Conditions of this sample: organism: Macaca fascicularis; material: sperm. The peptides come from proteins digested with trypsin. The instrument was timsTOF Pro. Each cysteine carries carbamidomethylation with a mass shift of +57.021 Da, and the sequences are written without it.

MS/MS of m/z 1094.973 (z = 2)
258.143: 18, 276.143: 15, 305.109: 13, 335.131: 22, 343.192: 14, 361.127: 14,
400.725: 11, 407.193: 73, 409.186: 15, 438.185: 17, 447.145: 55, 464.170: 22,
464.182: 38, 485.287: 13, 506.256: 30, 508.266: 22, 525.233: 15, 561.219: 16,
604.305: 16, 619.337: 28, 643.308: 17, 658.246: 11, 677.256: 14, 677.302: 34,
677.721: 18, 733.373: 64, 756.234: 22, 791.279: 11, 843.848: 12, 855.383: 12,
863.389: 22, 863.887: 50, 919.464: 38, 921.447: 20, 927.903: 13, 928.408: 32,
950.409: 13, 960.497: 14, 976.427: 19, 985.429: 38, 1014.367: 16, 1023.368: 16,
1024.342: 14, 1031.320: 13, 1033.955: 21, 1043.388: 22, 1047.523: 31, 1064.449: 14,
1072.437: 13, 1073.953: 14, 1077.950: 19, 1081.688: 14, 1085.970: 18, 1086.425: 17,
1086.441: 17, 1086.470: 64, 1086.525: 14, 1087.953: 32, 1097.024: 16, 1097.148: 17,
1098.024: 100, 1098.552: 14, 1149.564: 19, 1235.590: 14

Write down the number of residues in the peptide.
18 residues in total.

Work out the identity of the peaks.
258.143 → y2-H2O+
335.131 → b3+
407.193 → y3+
447.145 → b4-NH3+
464.182 → b4+
506.256 → y4+
561.219 → b5+
619.337 → y5+
658.246 → b6-H2O+
733.373 → y6+
791.279 → b7+
863.389 → y14++
919.464 → y7+
927.903 → y15++
976.427 → y16-NH3++
1023.368 → b9-H2O+
1024.342 → b9-NH3+
1047.523 → y8+
1085.970 → precursor-H2O++
1086.470 → precursor-NH3++
1235.590 → y10+

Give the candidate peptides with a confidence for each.
* GYNEPDDYSTQWNLVMEK (99%)

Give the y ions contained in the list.
y3, y4, y5, y6, y7, y8, y10, y14 and y15.